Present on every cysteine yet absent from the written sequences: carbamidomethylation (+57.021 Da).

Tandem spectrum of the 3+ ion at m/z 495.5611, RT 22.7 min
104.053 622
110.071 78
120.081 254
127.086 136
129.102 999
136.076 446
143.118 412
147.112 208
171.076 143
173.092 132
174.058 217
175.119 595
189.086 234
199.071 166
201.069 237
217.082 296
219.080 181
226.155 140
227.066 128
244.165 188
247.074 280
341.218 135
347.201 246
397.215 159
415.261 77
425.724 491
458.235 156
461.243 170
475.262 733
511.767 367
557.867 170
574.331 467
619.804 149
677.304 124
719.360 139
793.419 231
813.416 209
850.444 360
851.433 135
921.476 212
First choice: MDTDTAGPYSK[Methyl]ER
Confidence: 50%
Not ruled out: MDTDTAGPYSKE[Methyl]R, 35%; anything else, 15%
The peaks do not settle the modification site.
Protein match: Tr-type G domain-containing protein (PANT1444_LOCUS10410, A0A7S0ELL7)
Protein positions: 163-175
Taxon: Phaeocystis antarctica
Precursor neutral mass: 1483.661 Da
Ions assigned under the best match:
mz,ion
104.053,imm. M
136.076,imm. Y
175.119,y1
219.080,a2
247.074,b2
397.215,y6++
425.724,y7++
461.243,y8++
511.767,y9++
619.804,y11++
793.419,y6
850.444,y7
921.476,y8

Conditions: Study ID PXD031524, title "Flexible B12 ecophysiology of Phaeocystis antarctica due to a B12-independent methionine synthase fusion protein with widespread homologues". The sample is from Phaeocystis antarctica. The study examines how the Antarctic haptophyte Phaeocystis antarctica responds to a matrix of iron and vitamin B12 conditions, testing whether it requires B12. Cultures were analysed by label-free shotgun proteomics with proteogenomics, which detected a B12-independent methionine synthase fusion protein (MetE-fusion). The sample was digested using trypsin. Which instrument? Q Exactive.